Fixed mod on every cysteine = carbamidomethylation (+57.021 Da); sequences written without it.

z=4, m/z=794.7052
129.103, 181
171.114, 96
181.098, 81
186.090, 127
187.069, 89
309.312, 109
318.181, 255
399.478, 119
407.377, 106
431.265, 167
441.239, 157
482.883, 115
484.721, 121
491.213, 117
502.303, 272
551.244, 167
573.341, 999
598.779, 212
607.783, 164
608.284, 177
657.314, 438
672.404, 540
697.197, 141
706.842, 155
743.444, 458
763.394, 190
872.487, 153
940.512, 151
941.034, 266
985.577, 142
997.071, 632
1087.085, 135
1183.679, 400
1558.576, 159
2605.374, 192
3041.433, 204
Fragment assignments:
- y3 +GNK, 318.181
- y4 +L, 431.265
- y5 +A, 502.303
- y6 +A, 573.341
- y7 +V, 672.404
- y8 +A, 743.444
- y9 +E, 872.487
- y10 +L, 985.577
- y12 +PT, 1183.679
- b11^2+, 551.244
- b12^2+ +L, 607.783
- b13^2+ +V, 657.314
- b15^2+ +VI, 763.394
- b19^2+, 997.071
- y1-H2O, 129.103
- b10-H2O^2+, 484.721
- b12-H2O^2+, 598.779
- internal VA, 171.114
- internal PTLE, 441.239
- b12^2+ iso1, 608.284
Suggested sequence: GTM(+15.99)TTGHNVADLVVILKILPTLEAVAALGNK
Match confidence: 99%
Formula: C141H243N37O43S
Theoretical neutral mass: 3174.7686 Da
Intensity explained: 72%
From protein: Interleukin enhancer-binding factor 2 (ILF2, Q12905)
Residues: 111-141
Measured neutral mass: 3174.792 Da
Order not shown by the fragments: G1-D11, V14-I15, L16-L19, P20-T21, G29-K31

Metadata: Origin (species): Homo sapiens. The proteins underwent trypsin digestion. Fragment ions were generated by HCD.